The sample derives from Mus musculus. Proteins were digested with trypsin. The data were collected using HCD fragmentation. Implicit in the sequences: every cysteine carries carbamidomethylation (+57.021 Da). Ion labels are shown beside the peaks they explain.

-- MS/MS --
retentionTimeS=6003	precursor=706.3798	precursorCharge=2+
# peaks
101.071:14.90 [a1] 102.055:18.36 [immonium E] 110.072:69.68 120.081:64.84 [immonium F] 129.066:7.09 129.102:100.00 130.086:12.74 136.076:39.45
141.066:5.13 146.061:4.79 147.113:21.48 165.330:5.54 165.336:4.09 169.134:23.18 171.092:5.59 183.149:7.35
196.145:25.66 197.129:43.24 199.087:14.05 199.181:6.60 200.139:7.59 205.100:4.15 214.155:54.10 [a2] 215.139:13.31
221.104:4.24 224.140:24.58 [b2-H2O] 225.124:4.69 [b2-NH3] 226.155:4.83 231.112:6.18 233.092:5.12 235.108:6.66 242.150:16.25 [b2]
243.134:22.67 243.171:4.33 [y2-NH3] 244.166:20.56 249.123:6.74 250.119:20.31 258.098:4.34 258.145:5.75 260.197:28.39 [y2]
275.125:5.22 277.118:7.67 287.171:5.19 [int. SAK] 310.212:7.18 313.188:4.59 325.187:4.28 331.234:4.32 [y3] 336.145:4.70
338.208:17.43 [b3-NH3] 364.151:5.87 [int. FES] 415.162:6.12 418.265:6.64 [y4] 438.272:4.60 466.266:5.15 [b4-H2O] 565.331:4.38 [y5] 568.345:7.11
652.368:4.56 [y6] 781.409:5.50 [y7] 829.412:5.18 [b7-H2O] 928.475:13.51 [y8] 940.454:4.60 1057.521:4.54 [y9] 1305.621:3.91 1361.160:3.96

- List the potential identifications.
  QLLEFESFSAKL
Confidence: very strong
Could also be: n/a

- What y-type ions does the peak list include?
  y2, y3, y4, y5, y6, y7, y8 and y9.